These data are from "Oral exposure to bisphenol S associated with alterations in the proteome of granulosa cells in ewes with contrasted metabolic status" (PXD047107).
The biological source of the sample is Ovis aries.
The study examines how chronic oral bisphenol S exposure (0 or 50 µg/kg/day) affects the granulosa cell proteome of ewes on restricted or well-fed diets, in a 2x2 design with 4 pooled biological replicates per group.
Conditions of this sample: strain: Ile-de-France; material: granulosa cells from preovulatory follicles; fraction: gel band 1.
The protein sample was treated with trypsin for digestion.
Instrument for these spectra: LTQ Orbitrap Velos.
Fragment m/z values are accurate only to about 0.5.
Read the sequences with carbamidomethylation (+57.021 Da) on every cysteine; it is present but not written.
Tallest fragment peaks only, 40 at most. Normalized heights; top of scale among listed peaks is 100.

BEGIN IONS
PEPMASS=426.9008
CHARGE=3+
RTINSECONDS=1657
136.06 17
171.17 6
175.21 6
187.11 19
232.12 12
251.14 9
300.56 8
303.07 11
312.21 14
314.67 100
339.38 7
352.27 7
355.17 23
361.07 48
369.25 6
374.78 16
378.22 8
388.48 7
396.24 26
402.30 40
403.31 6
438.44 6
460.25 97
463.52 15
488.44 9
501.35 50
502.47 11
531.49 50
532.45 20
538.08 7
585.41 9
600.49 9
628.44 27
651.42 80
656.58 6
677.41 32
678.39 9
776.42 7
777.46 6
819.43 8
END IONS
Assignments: 314.67 y6++; 460.25 y4; 651.42 b5; 531.49 y5; 361.07 y3; 628.44 y6; 396.24 y7++; 532.45 y5 iso1; 136.06 imm. Y; 374.78 b6++; 232.12 y2; 488.44 b4; 378.22 y10+++; 819.43 b7; 175.21 y1
Candidates:
- M(ox)KVLYPAVEGR, probability 99%
Mods: oxidation on M1
Calculated mass: 1277.6802 Da
Bonds covered: 8 of 10
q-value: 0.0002
Protein: 5'-nucleotidase ecto (NT5E, A0AC11AXC4)
Neutral mass: 1277.681 Da